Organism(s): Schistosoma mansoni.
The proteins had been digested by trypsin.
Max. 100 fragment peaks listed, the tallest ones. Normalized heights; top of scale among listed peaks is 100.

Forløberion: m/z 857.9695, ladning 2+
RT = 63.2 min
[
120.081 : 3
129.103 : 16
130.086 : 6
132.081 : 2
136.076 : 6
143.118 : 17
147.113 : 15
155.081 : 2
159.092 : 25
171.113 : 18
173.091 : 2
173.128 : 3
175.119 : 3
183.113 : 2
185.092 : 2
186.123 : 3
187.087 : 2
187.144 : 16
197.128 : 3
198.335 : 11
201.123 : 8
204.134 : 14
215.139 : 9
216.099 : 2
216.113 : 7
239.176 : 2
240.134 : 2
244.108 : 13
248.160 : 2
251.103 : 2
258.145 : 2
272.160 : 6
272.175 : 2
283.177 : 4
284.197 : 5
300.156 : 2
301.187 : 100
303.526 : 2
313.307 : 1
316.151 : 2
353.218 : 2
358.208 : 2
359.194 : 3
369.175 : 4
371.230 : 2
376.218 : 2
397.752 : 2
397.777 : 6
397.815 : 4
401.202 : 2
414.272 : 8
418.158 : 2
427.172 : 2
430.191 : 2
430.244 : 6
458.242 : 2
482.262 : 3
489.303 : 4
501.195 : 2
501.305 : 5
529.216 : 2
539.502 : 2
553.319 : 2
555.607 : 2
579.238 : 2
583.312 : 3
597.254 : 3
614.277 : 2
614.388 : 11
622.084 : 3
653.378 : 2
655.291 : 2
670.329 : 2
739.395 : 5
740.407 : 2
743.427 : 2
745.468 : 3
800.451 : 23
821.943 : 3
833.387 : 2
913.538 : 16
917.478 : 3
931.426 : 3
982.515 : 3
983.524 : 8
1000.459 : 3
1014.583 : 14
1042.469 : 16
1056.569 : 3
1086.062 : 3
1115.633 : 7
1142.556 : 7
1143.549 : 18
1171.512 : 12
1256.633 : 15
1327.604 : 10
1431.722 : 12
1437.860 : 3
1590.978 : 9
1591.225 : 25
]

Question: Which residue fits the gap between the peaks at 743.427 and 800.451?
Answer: It works out to 57.024, which fits glycine (G) (residue mass 57.021).

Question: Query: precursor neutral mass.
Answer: The expression (m/z − 1.00728) × 2 evaluates to 1713.924 Da.

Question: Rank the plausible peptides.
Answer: GILSDNTTLGELSLPGK (confidence 0.90)

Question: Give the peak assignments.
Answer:
147.113  y1
204.134  y2
301.187  y3
414.272  y4
501.305  y5
614.388  y6
743.427  y7
800.451  y8
913.538  y9
1014.583  y10
1115.633  y11
1431.722  y14
171.113  b2
284.197  b3
371.230  b4
129.103  y1-H2O
130.086  y1-NH3
186.123  y2-H2O
283.177  y3-H2O
353.218  b4-H2O
143.118  a2
155.081  internal PG
173.128  internal LS-CO
183.113  internal LS-H2O
201.123  internal LS
216.099  internal NT
300.156  internal LGE
316.151  internal LSD
401.202  internal TLGE
418.158  internal SDNT
430.191  internal LSDN
Apparently also in the isolation window: TLGWIC[Carbamidomethyl]GSVSYLQTK (2+, m/z 856.94): b2 215.139, y2 248.160, b3 272.160, y3 376.218, b4 458.242, y4 489.303, y6 739.395, y9 982.515, y10 1142.556